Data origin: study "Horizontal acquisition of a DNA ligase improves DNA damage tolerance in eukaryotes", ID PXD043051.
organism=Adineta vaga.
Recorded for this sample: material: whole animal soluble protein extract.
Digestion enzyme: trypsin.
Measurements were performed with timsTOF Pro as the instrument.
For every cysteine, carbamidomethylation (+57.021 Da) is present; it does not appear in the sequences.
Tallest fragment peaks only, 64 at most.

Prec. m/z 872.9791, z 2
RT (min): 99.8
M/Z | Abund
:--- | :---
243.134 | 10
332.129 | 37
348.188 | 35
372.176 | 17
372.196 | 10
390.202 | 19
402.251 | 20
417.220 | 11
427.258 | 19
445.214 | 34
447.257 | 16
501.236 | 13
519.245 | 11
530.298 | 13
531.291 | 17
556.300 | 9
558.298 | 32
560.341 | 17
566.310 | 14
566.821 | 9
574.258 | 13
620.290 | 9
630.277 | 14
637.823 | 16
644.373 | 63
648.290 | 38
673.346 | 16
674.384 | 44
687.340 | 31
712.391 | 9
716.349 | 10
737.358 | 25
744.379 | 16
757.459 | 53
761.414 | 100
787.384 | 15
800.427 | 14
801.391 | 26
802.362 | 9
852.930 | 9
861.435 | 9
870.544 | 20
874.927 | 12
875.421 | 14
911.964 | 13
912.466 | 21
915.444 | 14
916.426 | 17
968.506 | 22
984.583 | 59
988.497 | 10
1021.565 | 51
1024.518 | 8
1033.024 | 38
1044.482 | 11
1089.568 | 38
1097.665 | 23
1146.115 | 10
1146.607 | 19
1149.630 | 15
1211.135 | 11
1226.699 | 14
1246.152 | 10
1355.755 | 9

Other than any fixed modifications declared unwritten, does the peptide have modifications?
None to report.

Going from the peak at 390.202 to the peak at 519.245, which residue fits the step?
A gap of 129.043 fits glutamate (E), residue mass 129.043.

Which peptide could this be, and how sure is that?
EFLEEINLILENLR
Reliability: secure

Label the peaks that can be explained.
int LEE 372.18, b3-H2O 372.20, b3 390.20, y3 402.25, y7-NH3++ 427.26, b4-H2O 501.24, b4 519.25, y4 531.29, a5 620.29, b5-H2O 630.28, y5 644.37, b5 648.29, y6 757.46, y7 870.54, b7 875.42, y8 984.58, b8 988.50, y9 1097.67, y10 1226.70, y11 1355.76

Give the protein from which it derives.
Selenide, water dikinase (XAT740_LOCUS25413, A0A814YX64, Adineta ricciae), residues 149 to 162 (shared; other genes: 2).

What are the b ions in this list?
b3, b4, b5, b7 and b8.

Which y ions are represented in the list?
y3, y4, y5, y6, y7, y8, y9, y10 and y11.

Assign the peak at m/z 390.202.
At m/z 390.202: b3, corresponding to the first 3 residues (EFL), charge 1+.